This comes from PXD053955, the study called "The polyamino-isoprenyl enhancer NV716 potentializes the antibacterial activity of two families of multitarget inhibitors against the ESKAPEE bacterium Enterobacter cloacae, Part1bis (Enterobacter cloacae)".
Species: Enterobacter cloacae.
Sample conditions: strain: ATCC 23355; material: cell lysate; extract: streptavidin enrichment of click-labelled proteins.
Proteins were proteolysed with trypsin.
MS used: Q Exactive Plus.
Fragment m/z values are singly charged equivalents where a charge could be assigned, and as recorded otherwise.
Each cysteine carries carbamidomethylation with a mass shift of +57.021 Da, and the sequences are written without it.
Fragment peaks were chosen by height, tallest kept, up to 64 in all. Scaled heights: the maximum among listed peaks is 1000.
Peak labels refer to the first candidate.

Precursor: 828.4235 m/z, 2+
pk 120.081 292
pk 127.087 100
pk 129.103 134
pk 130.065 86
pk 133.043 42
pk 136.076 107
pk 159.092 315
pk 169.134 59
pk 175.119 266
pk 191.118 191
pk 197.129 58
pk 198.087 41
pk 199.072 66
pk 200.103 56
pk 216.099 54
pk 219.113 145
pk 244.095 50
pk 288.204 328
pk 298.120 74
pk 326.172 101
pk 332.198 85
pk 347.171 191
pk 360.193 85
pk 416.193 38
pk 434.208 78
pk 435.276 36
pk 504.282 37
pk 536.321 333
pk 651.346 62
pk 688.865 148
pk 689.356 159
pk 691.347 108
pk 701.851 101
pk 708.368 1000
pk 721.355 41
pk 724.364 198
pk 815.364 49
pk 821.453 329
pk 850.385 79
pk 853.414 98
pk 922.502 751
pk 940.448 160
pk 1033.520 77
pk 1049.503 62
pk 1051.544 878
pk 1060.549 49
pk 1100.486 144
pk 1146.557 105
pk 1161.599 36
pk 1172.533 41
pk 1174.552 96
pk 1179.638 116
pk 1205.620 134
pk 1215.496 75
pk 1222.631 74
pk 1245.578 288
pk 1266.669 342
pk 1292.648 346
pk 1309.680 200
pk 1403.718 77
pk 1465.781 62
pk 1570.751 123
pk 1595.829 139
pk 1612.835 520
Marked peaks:
ion	m/z
y1 +R	175.12
y2 +L	288.20
y3 +F	435.28
y4 +T	536.32
y5 +D	651.35
y6 +G	708.37
y7 +I	821.45
y8 +T	922.50
y9 +E	1051.54
y11 +SK(carb)	1309.68
b2 +FA	219.11
b3 +Q	347.17
b4 +S	434.21
y6-NH3	691.35
y10-NH3	1205.62
y11-NH3	1292.65
b4-H2O	416.19
a2	191.12
QS-H2O internal	198.09
AQ internal	200.10
QS internal	216.10
imm. F	120.08
Suggested sequence: FAQSK(carb)ETIGDTFLR
Posterior probability: 90%
Modifications: carbamylation on K5
Chemical formula: C73H114N20O24
Theoretical neutral mass: 1654.8315 Da
Mass error: +0.6 ppm
Backbone bonds with an ion: 12 of 13
From protein: 3-deoxy-manno-octulosonate cytidylyltransferase (kdsB, A0A7H8UIM8)
Organism: Enterobacter cloacae
Neutral mass: 1654.832 Da
Order not fixed by the main ion series: F1-A2